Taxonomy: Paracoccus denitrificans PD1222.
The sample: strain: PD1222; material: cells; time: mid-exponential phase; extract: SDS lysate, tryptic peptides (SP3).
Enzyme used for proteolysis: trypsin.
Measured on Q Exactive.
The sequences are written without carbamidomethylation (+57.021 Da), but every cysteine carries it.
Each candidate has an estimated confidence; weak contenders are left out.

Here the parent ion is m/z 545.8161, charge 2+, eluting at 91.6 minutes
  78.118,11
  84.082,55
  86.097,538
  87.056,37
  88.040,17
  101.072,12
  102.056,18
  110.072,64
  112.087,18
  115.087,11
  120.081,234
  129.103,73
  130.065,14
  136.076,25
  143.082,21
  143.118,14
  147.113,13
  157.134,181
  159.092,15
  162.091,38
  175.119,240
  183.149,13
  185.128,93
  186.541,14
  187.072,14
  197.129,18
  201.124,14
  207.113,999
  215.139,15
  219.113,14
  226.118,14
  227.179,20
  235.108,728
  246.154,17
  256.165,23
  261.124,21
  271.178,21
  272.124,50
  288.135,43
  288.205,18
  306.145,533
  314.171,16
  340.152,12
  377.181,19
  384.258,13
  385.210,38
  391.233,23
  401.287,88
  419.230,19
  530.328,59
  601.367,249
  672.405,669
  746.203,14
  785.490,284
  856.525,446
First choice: SFAIAAEILR
How sure: 99%
PTMs: none; Calculated mass: 1089.6182 Da; Share of listed intensity explained: 91%; Cleavages seen: 8 of 9; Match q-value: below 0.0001; Taxon: Paracoccus denitrificans; Precursor neutral mass: 1089.618 Da; Order not fixed by the main ion series: S1-F2
Annotated peaks:
  78.118,11 <?>
  84.082,55 <?>
  86.097,538 <L/I immonium>
  87.056,37 <?>
  88.040,17 <?>
  101.072,12 <?>
  102.056,18 <E immonium>
  110.072,64 <?>
  112.087,18 <R-NH3 immonium>
  115.087,11 <internal AA-CO>
  120.081,234 <F immonium>
  129.103,73 <?>
  130.065,14 <?>
  136.076,25 <?>
  143.082,21 <internal AA>
  143.118,14 <?>
  147.113,13 <?>
  157.134,181 <internal AI-CO>
  159.092,15 <?>
  162.091,38 <?>
  175.119,240 <y1>
  183.149,13 <?>
  185.128,93 <internal AI>
  186.541,14 <?>
  187.072,14 <?>
  197.129,18 <?>
  201.124,14 <?>
  207.113,999 <a2>
  215.139,15 <?>
  219.113,14 <internal FA>
  226.118,14 <?>
  227.179,20 <?>
  235.108,728 <b2>
  246.154,17 <?>
  256.165,23 <internal AIA>
  261.124,21 <?>
  271.178,21 <y2-NH3>
  272.124,50 <internal AAE>
  288.135,43 <b3-H2O>
  288.205,18 <y2>
  306.145,533 <b3>
  314.171,16 <internal AEI>
  340.152,12 <?>
  377.181,19 <?>
  384.258,13 <y3-NH3>
  385.210,38 <internal IAAE>
  391.233,23 <a4>
  401.287,88 <y3>
  419.230,19 <b4>
  530.328,59 <y4>
  601.367,249 <y5>
  672.405,669 <y6>
  746.203,14 <?>
  785.490,284 <y7>
  856.525,446 <y8>